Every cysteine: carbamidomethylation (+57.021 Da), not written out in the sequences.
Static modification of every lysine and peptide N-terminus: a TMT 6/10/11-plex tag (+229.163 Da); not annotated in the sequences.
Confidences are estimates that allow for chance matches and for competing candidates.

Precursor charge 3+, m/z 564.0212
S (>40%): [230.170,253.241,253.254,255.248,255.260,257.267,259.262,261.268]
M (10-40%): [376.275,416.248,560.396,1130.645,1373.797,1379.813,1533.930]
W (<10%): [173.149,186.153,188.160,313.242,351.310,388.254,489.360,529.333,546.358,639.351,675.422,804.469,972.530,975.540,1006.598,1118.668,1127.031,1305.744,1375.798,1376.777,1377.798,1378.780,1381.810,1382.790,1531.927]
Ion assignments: 230.170 is intact tag | 376.275 is y1 | 388.254 is a1 | 416.248 is b1 | 489.360 is y2 | 529.333 is b2 | 560.396 is y3 | 675.422 is y4 | 804.469 is y5
Shortlist: {"WLKEDALK": "90%"}
Mods: only the fixed ones
Elemental formula: C71[13C]12H135N14[15N]3O19
Neutral mass: 1689.042 Da
Order not shown by the fragments: none

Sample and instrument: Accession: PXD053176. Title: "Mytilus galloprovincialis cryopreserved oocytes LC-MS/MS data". This one is from Mytilus galloprovincialis. Enzymatic digestion was performed using trypsin. Note that the instrument was LTQ Orbitrap Elite.